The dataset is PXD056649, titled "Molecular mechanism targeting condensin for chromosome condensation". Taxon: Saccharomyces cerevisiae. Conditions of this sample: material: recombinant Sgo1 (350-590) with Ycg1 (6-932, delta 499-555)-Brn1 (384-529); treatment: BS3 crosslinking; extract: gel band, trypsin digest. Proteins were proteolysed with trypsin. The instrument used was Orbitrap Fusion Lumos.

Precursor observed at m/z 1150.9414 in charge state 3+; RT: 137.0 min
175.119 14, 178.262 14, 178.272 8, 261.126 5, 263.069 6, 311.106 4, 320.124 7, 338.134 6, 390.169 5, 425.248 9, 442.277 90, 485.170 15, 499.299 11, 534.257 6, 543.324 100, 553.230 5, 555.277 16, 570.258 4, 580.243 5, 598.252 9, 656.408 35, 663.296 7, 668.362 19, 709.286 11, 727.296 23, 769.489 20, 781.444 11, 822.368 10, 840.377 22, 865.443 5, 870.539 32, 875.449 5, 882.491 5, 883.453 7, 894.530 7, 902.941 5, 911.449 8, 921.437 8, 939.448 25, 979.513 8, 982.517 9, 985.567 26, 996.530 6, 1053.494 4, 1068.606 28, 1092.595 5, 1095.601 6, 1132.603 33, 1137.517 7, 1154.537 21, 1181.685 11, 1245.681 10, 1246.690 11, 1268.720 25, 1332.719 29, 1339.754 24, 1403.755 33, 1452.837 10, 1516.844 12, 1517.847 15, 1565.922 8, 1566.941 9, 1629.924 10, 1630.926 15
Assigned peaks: y1 175.119 | y4 442.277 | y5 543.324 | y6 656.408 | y7 769.489 | y8 870.539 | y9 985.567 | y10 1132.603 | y11 1245.681 | y12 1332.719 | y13 1403.755 | y14 1516.844 | y15 1629.924 | b3 338.134 | b4 485.170 | b5 598.252 | b6 727.296 | b7 840.377 | b8 939.448 | b9 1053.494 | b10 1154.537 | y4-NH3 425.248 | y10-CH4SO 1068.606 | y11-CH4SO 1181.685 | y12-CH4SO 1268.720 | y13-CH4SO 1339.754 | y14-CH4SO 1452.837 | y15-CH4SO 1565.922 | b3-H2O 320.124 | b5-CH4SO 534.257 | b5-H2O 580.243 | b6-CH4SO 663.296 | b6-H2O 709.286 | b7-H2O 822.368 | b8-CH4SO 875.449 | b8-H2O 921.437 | b10-NH3 1137.517 | a5 570.258 | a8 911.449 | M[+15.9949]L internal 261.126 | M[+15.9949]D internal 263.069 | YM[+15.9949] internal 311.106 | M[+15.9949]LE internal 390.169 | YM[+15.9949]LE internal 553.230 | PLTEN internal 555.277 | PLTENI internal 668.362 | y11 iso1 1246.690 | y14 iso1 1517.847 | y15 iso1 1630.926
Putative peptide: SSYM[+15.9949]LELVNTPLTENILIASLM[+15.9949]DTLITPAVR
Confidence: firm
Modified residues: oxidation on M4 and oxidation on M22
Molecular formula: C152H256N36O50S2
Precursor mass error: -0.4 ppm
Share of listed intensity explained: 88%
Bond coverage: 21 of 30
Organism: Saccharomyces cerevisiae